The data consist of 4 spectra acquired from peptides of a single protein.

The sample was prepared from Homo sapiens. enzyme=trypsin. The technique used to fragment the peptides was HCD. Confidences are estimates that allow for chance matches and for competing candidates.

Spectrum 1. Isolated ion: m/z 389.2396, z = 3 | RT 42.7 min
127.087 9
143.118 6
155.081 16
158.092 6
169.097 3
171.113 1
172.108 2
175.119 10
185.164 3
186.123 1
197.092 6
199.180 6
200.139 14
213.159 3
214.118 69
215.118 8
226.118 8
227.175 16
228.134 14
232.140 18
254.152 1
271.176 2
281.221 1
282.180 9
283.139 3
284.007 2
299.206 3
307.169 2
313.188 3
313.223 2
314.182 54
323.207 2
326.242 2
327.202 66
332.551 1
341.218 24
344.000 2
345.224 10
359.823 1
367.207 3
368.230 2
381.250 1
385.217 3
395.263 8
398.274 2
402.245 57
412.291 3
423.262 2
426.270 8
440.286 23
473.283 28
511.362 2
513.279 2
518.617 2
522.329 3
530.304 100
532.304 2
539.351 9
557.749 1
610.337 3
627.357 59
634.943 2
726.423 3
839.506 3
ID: VNILVPGAGLGR
How sure: very strong, 99%
Close rivals: none close
Annotation: [(175.119, "y1"), (232.140, "y2"), (345.224, "y3"), (402.245, "y4"), (473.283, "y5"), (530.304, "y6"), (627.357, "y7"), (314.182, "y7++"), (726.423, "y8"), (839.506, "y9"), (214.118, "b2"), (327.202, "b3"), (440.286, "b4"), (539.351, "b5"), (158.092, "y1-NH3"), (385.217, "y4-NH3"), (513.279, "y6-NH3"), (197.092, "b2-NH3"), (423.262, "b4-NH3"), (522.329, "b5-NH3"), (186.123, "a2"), (299.206, "a3"), (412.291, "a4"), (511.362, "a5"), (127.087, "internal-PG-CO"), (143.118, "internal-GL-CO"), (155.081, "internal-PG"), (171.113, "internal-GL"), (185.164, "internal-LV-CO"), (199.180, "internal-IL-CO"), (200.139, "internal-NI-CO"), (213.159, "internal-LV"), (226.118, "internal-PGA"), (227.175, "internal-IL"), (228.134, "internal-NI"), (254.152, "internal-VPG"), (283.139, "internal-PGAG"), (326.242, "internal-ILV"), (341.218, "internal-NIL")]

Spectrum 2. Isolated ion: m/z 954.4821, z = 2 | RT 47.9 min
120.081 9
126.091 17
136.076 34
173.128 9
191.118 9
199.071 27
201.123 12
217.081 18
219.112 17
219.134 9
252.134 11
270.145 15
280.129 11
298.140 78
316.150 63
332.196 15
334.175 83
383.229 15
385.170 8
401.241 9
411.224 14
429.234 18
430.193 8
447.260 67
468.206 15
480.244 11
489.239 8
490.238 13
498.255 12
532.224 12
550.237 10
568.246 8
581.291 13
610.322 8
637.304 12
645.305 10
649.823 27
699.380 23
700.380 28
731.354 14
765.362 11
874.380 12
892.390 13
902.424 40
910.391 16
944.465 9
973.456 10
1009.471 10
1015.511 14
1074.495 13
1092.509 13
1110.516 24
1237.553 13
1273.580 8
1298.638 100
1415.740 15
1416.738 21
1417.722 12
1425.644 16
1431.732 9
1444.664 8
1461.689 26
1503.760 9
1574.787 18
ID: (ac)-YKLYPWIHQFSNNR
How sure: strong, 95%
Close rivals: none close
Annotation: [(490.238, "y4"), (637.304, "y5"), (765.362, "y6"), (902.424, "y7"), (1015.511, "y8"), (1298.638, "y10"), (649.823, "y10++"), (1461.689, "y11"), (731.354, "y11++"), (1574.787, "y12"), (334.175, "b2"), (447.260, "b3"), (610.322, "b4"), (1444.664, "y11-NH3"), (120.081, "imm(F)"), (136.076, "imm(Y)")]

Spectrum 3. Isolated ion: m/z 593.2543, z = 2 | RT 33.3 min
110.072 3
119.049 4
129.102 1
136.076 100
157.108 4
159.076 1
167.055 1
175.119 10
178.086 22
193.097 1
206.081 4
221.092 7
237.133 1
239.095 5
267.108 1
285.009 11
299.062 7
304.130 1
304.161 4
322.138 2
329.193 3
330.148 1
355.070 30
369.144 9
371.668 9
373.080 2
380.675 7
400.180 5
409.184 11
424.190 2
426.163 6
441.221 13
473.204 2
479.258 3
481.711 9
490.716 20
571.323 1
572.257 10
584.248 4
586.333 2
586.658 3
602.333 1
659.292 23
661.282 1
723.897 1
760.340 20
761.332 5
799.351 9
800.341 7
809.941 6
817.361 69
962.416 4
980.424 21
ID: (ac)-YYGTSMHER
How sure: very strong, 99%
Close rivals: none close
Annotation: [(175.119, "y1"), (304.161, "y2"), (441.221, "y3"), (572.257, "y4"), (659.292, "y5"), (330.148, "y5++"), (760.340, "y6"), (380.675, "y6++"), (817.361, "y7"), (409.184, "y7++"), (980.424, "y8"), (490.716, "y8++"), (206.081, "b1"), (369.144, "b2"), (426.163, "b3"), (157.108, "y1-H2O"), (424.190, "y3-NH3"), (371.668, "y6-H2O++"), (799.351, "y7-H2O"), (800.341, "y7-NH3"), (400.180, "y7-H2O++"), (962.416, "y8-H2O"), (481.711, "y8-H2O++"), (178.086, "a1"), (584.248, "precursor-H2O++"), (159.076, "internal-GT"), (193.097, "internal-YG-CO"), (221.092, "internal-YG"), (267.108, "internal-HE"), (304.130, "internal-YGT-H2O"), (322.138, "internal-YGT"), (110.072, "imm(H)"), (136.076, "imm(Y)")]

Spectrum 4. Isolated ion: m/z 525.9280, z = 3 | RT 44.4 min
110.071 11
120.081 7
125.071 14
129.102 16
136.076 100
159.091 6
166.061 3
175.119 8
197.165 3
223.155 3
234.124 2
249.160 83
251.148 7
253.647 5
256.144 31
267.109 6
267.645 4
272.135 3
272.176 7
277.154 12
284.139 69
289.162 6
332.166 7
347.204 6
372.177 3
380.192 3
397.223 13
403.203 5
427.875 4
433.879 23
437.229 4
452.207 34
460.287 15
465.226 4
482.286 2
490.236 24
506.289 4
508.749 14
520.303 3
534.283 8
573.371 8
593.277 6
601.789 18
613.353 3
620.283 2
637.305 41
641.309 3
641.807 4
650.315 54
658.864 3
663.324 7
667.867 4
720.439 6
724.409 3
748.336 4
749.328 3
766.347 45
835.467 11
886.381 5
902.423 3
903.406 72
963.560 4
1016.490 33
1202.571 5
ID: LYPWIHQ(deam)FSNNR
How sure: very strong, 99%
Close rivals: none close
Annotation: [(175.119, "y1"), (289.162, "y2"), (403.203, "y3"), (490.236, "y4"), (637.305, "y5"), (766.347, "y6"), (903.406, "y7"), (452.207, "y7++"), (1016.490, "y8"), (508.749, "y8++"), (1202.571, "y9"), (601.789, "y9++"), (650.315, "y10++"), (433.879, "y10+++"), (277.154, "b2"), (272.135, "y2-NH3"), (620.283, "y5-NH3"), (748.336, "y6-H2O"), (749.328, "y6-NH3"), (886.381, "y7-NH3"), (593.277, "y9-NH3++"), (641.309, "y10-H2O++"), (641.807, "y10-NH3++"), (249.160, "a2"), (223.155, "internal-IH-CO"), (251.148, "internal-IH"), (256.144, "internal-PW-CO"), (267.109, "internal-HQ(deam)"), (284.139, "internal-PW"), (380.192, "internal-IHQ(deam)"), (397.223, "internal-PWI"), (437.229, "internal-WIH"), (534.283, "internal-PWIH"), (663.324, "internal-PWIHQ(deam)"), (110.071, "imm(H)"), (120.081, "imm(F)"), (136.076, "imm(Y)"), (159.091, "imm(W)")]

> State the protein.
Carnosine N-methyltransferase (CARNMT1, Q8N4J0).

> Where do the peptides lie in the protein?
YYGTSMHER (75-83), VNILVPGAGLGR (202-213), YKLYPWIHQFSNNR (251-264), LYPWIHQFSNNR (253-264).

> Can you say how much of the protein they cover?
Of the 409 residues in the protein, the peptides cover 35, or 9%.